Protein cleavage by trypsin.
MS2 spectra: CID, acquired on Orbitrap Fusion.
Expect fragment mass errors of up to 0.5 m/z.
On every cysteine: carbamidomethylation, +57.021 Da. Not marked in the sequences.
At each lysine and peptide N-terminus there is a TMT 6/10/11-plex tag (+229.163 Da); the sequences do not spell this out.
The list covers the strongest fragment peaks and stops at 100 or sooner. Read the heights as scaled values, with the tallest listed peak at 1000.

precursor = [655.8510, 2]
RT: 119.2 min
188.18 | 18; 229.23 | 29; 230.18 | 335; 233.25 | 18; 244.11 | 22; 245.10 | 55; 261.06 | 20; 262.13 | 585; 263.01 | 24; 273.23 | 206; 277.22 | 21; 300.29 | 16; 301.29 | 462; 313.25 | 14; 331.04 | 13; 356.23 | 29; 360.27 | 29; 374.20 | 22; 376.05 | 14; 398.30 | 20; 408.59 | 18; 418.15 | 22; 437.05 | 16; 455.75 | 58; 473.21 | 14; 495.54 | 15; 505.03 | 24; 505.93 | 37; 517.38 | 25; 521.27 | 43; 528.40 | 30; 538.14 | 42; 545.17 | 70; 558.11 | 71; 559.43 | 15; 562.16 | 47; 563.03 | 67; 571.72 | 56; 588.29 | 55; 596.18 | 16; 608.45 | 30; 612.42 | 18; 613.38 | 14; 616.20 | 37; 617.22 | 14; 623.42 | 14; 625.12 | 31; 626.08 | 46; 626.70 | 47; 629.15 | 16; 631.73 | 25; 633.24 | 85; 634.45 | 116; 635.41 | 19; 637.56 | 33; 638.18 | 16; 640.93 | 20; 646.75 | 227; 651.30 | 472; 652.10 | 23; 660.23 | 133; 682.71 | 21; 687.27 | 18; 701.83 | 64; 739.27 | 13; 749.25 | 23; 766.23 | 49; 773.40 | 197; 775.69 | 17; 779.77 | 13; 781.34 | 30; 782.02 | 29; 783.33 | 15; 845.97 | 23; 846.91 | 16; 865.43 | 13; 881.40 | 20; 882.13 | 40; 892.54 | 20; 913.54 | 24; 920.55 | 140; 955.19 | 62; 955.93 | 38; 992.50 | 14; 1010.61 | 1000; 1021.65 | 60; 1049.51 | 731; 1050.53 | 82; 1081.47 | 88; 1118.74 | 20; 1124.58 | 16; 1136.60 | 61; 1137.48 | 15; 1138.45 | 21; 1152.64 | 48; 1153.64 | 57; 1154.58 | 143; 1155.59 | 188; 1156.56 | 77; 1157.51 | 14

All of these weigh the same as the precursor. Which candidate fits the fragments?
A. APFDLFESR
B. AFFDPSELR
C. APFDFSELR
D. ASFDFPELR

Candidate A, APFDLFESR.

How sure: 99%
Explained peaks: 244.11 [y2-H2O], 245.10 [y2-NH3], 262.13 [y2], 273.23 [a1], 301.29 [b1], 374.20 [y3-NH3], 517.38 [a3], 521.27 [y4-NH3], 538.14 [y4], 545.17 [b3], 633.24 [y5-H2O], 634.45 [y5-NH3], 635.41 [y5-NH3 isotope], 646.75 [precursor-H2O++], 651.30 [y5], 652.10 [y5 isotope], 660.23 [b4], 749.25 [y6-NH3], 766.23 [y6], 773.40 [b5], 913.54 [y7], 920.55 [b6], 1010.61 [y8], 1049.51 [b7], 1050.53 [b7 isotope], 1136.60 [b8], 1137.48 [b8 isotope]